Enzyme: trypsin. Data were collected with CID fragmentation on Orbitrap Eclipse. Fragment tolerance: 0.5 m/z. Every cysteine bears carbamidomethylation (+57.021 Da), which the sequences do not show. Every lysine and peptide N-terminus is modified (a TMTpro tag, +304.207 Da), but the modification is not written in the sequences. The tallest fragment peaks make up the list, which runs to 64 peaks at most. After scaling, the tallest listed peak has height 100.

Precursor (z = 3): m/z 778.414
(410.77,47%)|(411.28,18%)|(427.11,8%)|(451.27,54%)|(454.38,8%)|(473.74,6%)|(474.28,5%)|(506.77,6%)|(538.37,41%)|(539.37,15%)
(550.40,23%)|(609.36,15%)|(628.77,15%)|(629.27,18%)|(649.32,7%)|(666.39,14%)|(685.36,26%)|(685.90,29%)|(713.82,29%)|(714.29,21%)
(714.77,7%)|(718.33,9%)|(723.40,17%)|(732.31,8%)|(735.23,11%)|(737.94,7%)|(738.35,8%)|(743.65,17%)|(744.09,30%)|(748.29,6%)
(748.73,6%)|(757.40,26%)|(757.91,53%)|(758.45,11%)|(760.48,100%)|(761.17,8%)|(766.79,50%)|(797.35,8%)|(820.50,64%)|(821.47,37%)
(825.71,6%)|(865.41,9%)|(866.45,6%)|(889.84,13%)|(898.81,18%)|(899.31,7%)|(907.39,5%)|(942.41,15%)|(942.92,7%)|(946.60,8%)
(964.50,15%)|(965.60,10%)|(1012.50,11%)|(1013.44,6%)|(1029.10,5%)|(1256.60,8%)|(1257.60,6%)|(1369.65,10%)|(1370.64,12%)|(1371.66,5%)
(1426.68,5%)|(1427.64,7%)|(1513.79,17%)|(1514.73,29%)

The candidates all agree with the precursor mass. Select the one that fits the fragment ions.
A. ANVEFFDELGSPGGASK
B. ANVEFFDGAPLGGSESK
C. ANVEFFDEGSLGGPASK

ANVEFFDELGSPGGASK, listed as A.

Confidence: 99%
Labelled peaks:
- 820.50: y(6)
- 451.27: y(1)
- 410.77: y(6) 2+
- 538.37: y(2)
- 821.47: y(6) 13C
- 713.82: b(10) 2+
- 685.36: b(9) 2+
- 757.40: b(11) 2+
- 629.27: b(8) 2+
- 898.81: b(15) 2+
- 1513.79: b(11)
- 723.40: y(5)
- 609.36: y(3)
- 964.50: y(8)
- 942.41: b(16) 2+
- 666.39: y(4)
- 735.23: y(12) 2+
- 1012.50: b(6)
- 965.60: y(8) 13C
- 1369.65: b(9)
- 718.33: b(4)
- 865.41: b(5)
- 1256.60: b(8)
- 454.38: y(7) 2+
- 649.32: y(4)-NH3
- 1013.44: b(6) 13C
- 748.29: b(11)-H2O 2+
- 473.74: y(8)-H2O 2+
- 1257.60: b(8) 13C
- 866.45: b(5) 13C
- 506.77: b(6) 2+
- 907.39: y(7)
- 1426.68: b(10)